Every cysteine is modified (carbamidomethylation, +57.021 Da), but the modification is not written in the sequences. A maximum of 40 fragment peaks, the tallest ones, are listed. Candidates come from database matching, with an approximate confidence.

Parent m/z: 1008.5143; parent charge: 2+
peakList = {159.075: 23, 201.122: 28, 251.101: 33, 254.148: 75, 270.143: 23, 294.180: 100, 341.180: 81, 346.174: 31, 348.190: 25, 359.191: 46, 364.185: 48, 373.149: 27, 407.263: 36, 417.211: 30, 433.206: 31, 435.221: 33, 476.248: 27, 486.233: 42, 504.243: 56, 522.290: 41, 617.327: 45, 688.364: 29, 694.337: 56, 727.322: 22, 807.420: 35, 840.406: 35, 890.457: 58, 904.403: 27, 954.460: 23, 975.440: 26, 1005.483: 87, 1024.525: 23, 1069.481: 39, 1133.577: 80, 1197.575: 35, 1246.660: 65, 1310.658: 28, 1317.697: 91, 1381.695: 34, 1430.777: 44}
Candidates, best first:
- ASLSYLALKDM[Oxidation]LGDDLFK: very high
PTMs: oxidation on M11
Chemical formula: C91H146N20O29S
Error: -7.2 ppm
Explained intensity: 82%
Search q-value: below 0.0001
Source protein: Aminopeptidase N-like protein peptidase family M1 (Fjoh_4868, A5FA98)
Residues: 475-492
Measured neutral mass: 2015.014 Da
Order taken from the database: A1-S2, L3-S4, Y5-L6, G13-D14, F17-K18
Assignments: 294.180 y2, 1317.697 y12-CH4SO, 1005.483 y9-CH4SO, 341.180 b4-H2O, 1133.577 y10-CH4SO, 254.148 b3-H2O, 1246.660 y11-CH4SO, 890.457 y8-CH4SO, 504.243 b5-H2O, 694.337 y6, 364.185 LSY internal, 359.191 b4, 617.327 b6-H2O, 1430.777 y13-CH4SO, 522.290 y4, 1069.481 y9, 407.263 y3, 1197.575 y10, 807.420 y7, 1381.695 y12, 435.221 SYLA internal, 251.101 SY internal, 346.174 LSY-H2O internal, 688.364 b7-H2O, 201.122 SL internal, 1310.658 y11, 348.190 YLA internal, 954.460 y8, 159.075 b2

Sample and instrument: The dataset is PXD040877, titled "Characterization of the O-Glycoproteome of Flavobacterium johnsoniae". The material is from Flavobacterium johnsoniae UW101. Recorded for this sample: strain: UW101; material: soluble fraction; extract: SDS-PAGE gel bands, trypsin digest. Proteolysis was carried out with trypsin. Acquisition was done on Orbitrap Fusion Lumos.